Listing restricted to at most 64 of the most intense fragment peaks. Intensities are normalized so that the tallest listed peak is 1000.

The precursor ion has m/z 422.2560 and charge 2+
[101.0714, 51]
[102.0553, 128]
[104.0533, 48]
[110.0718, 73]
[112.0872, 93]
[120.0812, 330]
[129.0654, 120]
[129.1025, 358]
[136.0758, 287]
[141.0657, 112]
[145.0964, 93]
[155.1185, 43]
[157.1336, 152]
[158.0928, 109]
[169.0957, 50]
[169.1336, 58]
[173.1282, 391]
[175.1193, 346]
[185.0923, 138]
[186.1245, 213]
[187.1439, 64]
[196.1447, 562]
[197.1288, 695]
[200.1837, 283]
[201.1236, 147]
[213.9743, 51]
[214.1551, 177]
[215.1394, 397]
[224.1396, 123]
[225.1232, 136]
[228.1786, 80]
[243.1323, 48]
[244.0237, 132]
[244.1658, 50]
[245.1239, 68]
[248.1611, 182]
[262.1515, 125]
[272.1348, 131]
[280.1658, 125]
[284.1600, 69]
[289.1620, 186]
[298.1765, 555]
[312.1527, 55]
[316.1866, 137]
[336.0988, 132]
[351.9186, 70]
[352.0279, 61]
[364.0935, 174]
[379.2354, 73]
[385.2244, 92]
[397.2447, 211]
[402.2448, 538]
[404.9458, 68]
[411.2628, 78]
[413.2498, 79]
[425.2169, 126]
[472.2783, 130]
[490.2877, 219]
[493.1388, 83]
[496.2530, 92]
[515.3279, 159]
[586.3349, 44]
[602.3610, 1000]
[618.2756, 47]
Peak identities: y1 = 175.1193, y2 = 289.1620, y3 = 402.2448, y4 = 515.3279, y5 = 602.3610, y1-NH3 = 158.0928, y2-NH3 = 272.1348, y3-NH3 = 385.2244, b2-H2O = 224.1396, b2-NH3 = 225.1232, b3-NH3 = 312.1527, a1 = 101.0714, a2 = 214.1551, precursor-H2O++ = 413.2498, immonium R-NH3 = 112.0872
Rank 1: QLSLLNR
ID confidence: high, 98%
Modified residues: none; Calculated mass: 842.4974 Da; Precursor error: +0.1 ppm; Intensity explained: 29%; Organism: Bacillus subtilis

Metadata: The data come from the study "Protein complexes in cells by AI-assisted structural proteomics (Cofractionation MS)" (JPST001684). Taxon: Bacillus subtilis subsp. subtilis str. 168. Conditions of this sample: strain: 168. The protease here was trypsin. These spectra were measured on Q Exactive.